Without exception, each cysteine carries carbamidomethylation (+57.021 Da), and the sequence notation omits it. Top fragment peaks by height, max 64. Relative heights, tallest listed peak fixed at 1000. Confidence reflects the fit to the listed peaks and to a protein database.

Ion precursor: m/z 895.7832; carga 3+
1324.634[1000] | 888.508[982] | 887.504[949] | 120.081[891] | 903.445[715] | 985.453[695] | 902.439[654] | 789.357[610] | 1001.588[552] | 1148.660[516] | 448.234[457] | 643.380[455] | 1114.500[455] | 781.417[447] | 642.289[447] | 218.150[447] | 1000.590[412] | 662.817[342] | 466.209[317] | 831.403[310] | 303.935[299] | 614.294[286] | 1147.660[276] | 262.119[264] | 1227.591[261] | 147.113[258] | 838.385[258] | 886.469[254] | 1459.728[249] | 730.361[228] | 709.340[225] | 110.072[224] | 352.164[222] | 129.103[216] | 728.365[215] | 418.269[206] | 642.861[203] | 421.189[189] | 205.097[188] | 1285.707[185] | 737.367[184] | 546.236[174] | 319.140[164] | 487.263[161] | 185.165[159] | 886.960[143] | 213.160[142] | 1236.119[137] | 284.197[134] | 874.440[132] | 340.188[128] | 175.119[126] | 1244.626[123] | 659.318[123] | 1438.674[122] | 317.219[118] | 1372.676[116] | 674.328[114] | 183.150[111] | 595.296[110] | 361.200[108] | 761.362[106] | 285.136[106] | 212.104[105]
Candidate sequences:
  KQNSEMIPVAQPSVMDDIEVWLR - about even
Precursor neutral mass: 2684.328 Da
Fragment matches:
1324.634[1000] [?] | 888.508[982] [?] | 887.504[949] [?] | 120.081[891] [?] | 903.445[715] [?] | 985.453[695] [?] | 902.439[654] [?] | 789.357[610] [?] | 1001.588[552] [?] | 1148.660[516] [?] | 448.234[457] [?] | 643.380[455] [?] | 1114.500[455] [?] | 781.417[447] [?] | 642.289[447] [?] | 218.150[447] [?] | 1000.590[412] [?] | 662.817[342] [?] | 466.209[317] [?] | 831.403[310] [b7] | 303.935[299] [?] | 614.294[286] [?] | 1147.660[276] [?] | 262.119[264] [?] | 1227.591[261] [?] | 147.113[258] [?] | 838.385[258] [?] | 886.469[254] [?] | 1459.728[249] [y12] | 730.361[228] [y12²⁺] | 709.340[225] [?] | 110.072[224] [?] | 352.164[222] [?] | 129.103[216] [?] | 728.365[215] [?] | 418.269[206] [?] | 642.861[203] [?] | 421.189[189] [?] | 205.097[188] [?] | 1285.707[185] [?] | 737.367[184] [?] | 546.236[174] [?] | 319.140[164] [?] | 487.263[161] [?] | 185.165[159] [?] | 886.960[143] [?] | 213.160[142] [?] | 1236.119[137] [?] | 284.197[134] [?] | 874.440[132] [?] | 340.188[128] [?] | 175.119[126] [y1] | 1244.626[123] [?] | 659.318[123] [?] | 1438.674[122] [?] | 317.219[118] [?] | 1372.676[116] [?] | 674.328[114] [?] | 183.150[111] [?] | 595.296[110] [?] | 361.200[108] [?] | 761.362[106] [?] | 285.136[106] [b5-H2O²⁺] | 212.104[105] [?]

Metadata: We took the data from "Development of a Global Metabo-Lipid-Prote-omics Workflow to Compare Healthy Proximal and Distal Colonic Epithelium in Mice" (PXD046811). Sample species: Mus musculus. Sample details: genotype: wild type; health: healthy. Protease: trypsin. The fragmentation method was HCD, and the measurements were made on Q Exactive HF-X.